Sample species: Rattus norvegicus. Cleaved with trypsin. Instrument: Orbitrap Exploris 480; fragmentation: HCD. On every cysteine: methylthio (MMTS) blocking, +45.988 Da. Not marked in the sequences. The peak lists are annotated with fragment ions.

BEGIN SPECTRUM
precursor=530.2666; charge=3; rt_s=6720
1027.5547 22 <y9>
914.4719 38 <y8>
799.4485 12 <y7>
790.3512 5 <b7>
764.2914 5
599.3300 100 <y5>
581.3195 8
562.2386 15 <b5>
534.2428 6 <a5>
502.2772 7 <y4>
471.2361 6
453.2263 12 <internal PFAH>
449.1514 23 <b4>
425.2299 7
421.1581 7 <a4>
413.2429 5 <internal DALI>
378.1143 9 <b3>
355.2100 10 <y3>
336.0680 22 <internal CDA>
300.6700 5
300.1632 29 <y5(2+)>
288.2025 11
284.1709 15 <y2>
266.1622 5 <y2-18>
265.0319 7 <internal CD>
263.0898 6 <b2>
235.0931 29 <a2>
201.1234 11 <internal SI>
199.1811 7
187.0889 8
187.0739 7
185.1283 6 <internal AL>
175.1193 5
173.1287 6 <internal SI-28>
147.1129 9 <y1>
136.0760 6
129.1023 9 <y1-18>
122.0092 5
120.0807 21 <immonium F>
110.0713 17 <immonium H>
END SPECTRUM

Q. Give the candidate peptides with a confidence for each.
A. {"LCDALIDSIPFAHK": 0.99}

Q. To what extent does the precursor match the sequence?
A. Calc. m/z 530.2669, error -0.6 ppm.

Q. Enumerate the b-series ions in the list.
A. b2, b3, b4, b5 and b7.